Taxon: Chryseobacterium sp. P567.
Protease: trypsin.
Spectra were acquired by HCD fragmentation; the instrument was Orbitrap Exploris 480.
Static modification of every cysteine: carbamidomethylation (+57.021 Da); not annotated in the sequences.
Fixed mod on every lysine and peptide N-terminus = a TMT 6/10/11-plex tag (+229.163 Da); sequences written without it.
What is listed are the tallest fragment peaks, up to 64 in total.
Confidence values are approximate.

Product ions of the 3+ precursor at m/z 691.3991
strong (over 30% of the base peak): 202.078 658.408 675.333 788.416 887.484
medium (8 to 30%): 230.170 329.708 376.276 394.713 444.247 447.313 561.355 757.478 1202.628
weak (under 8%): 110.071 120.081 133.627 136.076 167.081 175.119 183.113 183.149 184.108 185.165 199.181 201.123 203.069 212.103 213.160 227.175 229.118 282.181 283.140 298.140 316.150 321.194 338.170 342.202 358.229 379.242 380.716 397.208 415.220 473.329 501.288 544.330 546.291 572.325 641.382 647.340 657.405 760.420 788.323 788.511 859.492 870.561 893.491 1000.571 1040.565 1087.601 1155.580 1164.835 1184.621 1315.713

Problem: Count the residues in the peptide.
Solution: The peptide has 15 residues.

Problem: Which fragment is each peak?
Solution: y(1) +K 376.28 | y(2) +A 447.31 | y(3) +N 561.36 | y(4) +P 658.41 | y(4)^2 329.71 | y(5) +V 757.48 | y(5)^2 379.24 | y(6) +I 870.56 | y(14)^3 572.33 | b(1) +Q 358.23 | b(3) +GM 546.29 | b(4) +E 675.33 | b(5) +I 788.42 | b(6) +V 887.48 | b(7) +I 1000.57 | b(8) +S 1087.60 | b(9) +D 1202.63 | b(10) +I 1315.71 | y(3)-NH3 544.33 | y(4)-NH3 641.38 | y(4)-NH3^2 321.19 | b(9)-H2O 1184.62 | a(4) 647.34 | a(5) 760.42 | a(6) 859.49 | internal-IS-H2O 183.11 | internal-PN-CO 184.11 | internal-IV-CO 185.17 | internal-IS 201.12 | internal-PN 212.10 | internal-IV 213.16 | internal-DI 229.12 | internal-PNA 283.14 | internal-ISD-H2O 298.14 | internal-ISD 316.15 | internal-EIV 342.20 | internal-VISD 415.22 | intact tag 230.17

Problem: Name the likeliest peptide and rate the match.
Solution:
  QGMEIVISDIVPNAK (99%)